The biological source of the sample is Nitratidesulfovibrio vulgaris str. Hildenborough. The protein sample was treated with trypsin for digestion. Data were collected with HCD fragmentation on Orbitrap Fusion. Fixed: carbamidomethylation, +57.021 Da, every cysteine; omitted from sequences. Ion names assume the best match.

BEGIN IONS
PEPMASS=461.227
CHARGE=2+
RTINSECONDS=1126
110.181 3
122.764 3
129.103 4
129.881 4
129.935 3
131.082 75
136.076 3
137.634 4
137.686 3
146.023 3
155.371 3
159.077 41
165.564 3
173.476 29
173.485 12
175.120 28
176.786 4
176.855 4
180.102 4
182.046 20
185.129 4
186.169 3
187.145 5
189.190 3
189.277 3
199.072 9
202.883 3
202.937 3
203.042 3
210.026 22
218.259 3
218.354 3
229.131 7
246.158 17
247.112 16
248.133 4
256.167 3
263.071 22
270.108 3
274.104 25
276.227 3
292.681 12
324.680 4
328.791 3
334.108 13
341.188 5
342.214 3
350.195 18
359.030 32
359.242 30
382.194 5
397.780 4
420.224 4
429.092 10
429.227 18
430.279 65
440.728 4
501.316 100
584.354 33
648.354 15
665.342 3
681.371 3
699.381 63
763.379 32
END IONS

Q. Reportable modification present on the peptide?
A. Yes. To be listed: oxidation on M4.

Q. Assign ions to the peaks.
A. 175.120 y1 | 246.158 y2 | 359.242 y3 | 430.279 y4 | 501.316 y5 | 648.354 y6 | 324.680 y6++ | 763.379 y7 | 382.194 y7++ | 159.077 b2 | 274.104 b3 | 229.131 y2-NH3 | 342.214 y3-NH3 | 584.354 y6-CH4SO | 292.681 y6-CH4SO++ | 699.381 y7-CH4SO | 350.195 y7-CH4SO++ | 131.082 a2 | 429.227 prec-CH4SO++ | 185.129 int(AL) | 256.167 int(AAL) | 263.071 int(DM(ox)) | 334.108 int(ADM(ox))

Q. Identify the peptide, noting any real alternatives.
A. SADM(ox)AALAR (confident)

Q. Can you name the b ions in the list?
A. b2 and b3.

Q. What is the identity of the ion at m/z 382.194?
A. The identity of the m/z 382.194 peak is y7++: the last 7 residues (DMAALAR), charge 2+.

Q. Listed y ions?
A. y1, y2, y3, y4, y5, y6 and y7.

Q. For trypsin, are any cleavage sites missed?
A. Missed cleavages: none.